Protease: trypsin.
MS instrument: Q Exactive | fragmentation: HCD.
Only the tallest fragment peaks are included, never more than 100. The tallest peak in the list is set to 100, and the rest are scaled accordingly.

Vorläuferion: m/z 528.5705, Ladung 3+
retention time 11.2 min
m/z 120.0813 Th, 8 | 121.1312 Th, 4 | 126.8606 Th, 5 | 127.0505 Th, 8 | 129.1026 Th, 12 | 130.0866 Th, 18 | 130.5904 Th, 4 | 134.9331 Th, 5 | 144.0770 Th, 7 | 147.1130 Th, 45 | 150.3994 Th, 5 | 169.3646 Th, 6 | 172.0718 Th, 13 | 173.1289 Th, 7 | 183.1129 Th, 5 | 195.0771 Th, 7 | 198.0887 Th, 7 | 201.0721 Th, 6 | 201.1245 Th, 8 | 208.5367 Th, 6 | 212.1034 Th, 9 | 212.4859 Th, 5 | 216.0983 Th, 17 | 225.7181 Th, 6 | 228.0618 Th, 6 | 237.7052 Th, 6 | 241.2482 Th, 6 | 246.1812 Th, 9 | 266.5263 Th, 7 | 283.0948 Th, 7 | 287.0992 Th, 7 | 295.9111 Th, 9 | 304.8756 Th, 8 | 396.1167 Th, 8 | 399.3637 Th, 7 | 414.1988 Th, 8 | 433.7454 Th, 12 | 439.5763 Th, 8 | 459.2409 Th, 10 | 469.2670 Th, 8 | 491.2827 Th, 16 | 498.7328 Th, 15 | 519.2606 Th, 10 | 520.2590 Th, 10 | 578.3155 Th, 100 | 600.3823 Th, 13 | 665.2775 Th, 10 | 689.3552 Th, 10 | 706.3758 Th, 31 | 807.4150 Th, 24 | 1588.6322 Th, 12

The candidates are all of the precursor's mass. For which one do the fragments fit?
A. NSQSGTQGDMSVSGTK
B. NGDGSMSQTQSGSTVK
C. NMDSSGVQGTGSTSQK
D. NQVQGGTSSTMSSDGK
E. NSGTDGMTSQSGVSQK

B
Matching the b and y ions to the spectrum gives 3 for A, 8 for B, 1 for C, 1 for D and 1 for E.

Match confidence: very high, 99%
Fragment ions: {"y1-H2O": 129.1026, "y1-NH3": 130.0866, "a2": 144.0770, "y1": 147.1130, "b2": 172.0718, "int. TV-CO": 173.1289, "int. TV-H2O": 183.1129, "int. SQ-H2O": 198.0887, "int. TV": 201.1245, "int. SQ": 216.0983, "y2": 246.1812, "b3": 287.0992, "y9-H2O^2": 459.2409, "y5": 491.2827, "y6": 578.3155, "y7": 706.3758, "y8": 807.4150}